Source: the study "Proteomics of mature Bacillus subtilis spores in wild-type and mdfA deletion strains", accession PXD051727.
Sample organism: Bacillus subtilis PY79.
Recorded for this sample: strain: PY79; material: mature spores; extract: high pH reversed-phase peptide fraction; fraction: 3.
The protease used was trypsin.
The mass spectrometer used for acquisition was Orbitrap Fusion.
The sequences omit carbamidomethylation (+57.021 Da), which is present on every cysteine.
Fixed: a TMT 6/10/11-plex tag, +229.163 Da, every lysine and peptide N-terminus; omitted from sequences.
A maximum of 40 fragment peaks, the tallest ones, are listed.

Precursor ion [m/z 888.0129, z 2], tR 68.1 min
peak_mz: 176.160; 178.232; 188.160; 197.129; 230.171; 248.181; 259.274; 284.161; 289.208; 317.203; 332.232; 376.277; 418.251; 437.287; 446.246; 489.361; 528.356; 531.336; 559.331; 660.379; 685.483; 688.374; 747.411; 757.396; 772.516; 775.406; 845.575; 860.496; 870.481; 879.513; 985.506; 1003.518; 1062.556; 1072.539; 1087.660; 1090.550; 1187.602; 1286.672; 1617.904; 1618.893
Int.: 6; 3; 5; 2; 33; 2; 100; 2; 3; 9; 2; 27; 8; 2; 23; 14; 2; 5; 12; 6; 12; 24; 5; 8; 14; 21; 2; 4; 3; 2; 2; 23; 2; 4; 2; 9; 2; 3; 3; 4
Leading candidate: SELESIDSPVIK [0.99]
Modifications: only the fixed ones | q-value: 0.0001 | Organism: Bacillus subtilis | Residues whose order the peaks leave open: I6-D7
Interpreted peaks: 376.277 y1 +K | 489.361 y2 +I | 685.483 y4 +PV | 772.516 y5 +S | 1087.660 y8 +SID | 317.203 b1 +S | 446.246 b2 +E | 559.331 b3 +L | 688.374 b4 +E | 775.406 b5 +S | 1003.518 b7 +ID | 1090.550 b8 +S | 1187.602 b9 +P | 1286.672 b10 +V | 757.396 b5-H2O | 870.481 b6-H2O | 985.506 b7-H2O | 1072.539 b8-H2O | 289.208 a1 | 418.251 a2 | 531.336 a3 | 660.379 a4 | 747.411 a5 | 1062.556 a8 | 197.129 internal-PV | 284.161 internal-SPV | 230.171 tag ion